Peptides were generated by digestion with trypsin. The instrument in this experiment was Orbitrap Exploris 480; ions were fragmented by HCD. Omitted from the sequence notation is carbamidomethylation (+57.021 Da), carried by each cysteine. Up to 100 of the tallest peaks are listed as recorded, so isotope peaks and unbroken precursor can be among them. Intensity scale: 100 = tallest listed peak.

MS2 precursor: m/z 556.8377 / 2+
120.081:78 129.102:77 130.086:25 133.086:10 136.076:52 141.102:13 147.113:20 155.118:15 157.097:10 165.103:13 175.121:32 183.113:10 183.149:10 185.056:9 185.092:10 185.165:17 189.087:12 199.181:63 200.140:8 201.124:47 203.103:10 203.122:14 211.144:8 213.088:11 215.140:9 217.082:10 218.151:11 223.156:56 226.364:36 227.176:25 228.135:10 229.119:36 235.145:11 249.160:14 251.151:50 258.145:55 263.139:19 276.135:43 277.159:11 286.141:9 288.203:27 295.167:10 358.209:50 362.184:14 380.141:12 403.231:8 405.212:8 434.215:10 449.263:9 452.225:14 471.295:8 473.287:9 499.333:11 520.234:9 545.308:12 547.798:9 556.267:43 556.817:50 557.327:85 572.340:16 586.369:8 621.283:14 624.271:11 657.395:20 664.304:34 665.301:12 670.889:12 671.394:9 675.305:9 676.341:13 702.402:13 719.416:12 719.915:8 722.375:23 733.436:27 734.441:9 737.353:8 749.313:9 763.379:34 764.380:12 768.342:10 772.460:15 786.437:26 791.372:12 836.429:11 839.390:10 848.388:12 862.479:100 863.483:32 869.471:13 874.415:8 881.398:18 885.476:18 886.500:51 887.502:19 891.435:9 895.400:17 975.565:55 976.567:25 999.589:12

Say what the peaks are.
  147.11 y1 +K
  358.21 y3 +PN
  471.30 y4 +L
  572.34 y5 +T
  772.46 y7 +SL
  886.50 y8 +N
  999.59 y9 +L
  227.18 b2 +IL
  129.10 y1-H2O
  130.09 y1-NH3
  869.47 y8-NH3
  199.18 a2
  887.50 y8 isotope

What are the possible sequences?
ILNSLTLPNK
ID confidence: confident
Other candidates: nothing close
Further peaks fit a co-eluting peptide: HLEFLGQLR/2 at m/z 556.81, with y1 175.12, b2 251.15, y2 288.20, y4 473.29, y5 586.37, y6 733.44, y7 862.48, y8 975.57